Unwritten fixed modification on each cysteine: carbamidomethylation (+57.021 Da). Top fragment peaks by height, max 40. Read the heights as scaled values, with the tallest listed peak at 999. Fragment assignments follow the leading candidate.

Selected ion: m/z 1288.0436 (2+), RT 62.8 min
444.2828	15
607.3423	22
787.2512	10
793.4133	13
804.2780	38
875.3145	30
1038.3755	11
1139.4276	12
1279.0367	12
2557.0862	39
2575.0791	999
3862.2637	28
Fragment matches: 444.2828 [y4+]; 607.3423 [y5+ +Y]; 793.4133 [y7+ +AD]; 804.2780 [b7+]; 875.3145 [b8+ +A]; 1038.3755 [b9+ +Y]; 1139.4276 [b10+ +T]; 787.2512 [b7-NH3+]; 1279.0367 [p-H2O++]; 2575.0791 [p+]
Possible sequences: {"GCNEEDVAYTSYYTEADYPVTK": "high, 90%"}
Mods: only the fixed ones | Molecular formula: C112H159N25O43S | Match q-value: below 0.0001 | Measured neutral mass: 2574.073 Da | Order taken from the database: G1-V7, S11-E15, A16-D17, P19-K22

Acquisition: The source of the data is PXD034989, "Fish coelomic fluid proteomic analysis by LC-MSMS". The protease here was trypsin. Spectrometer: timsTOF Pro.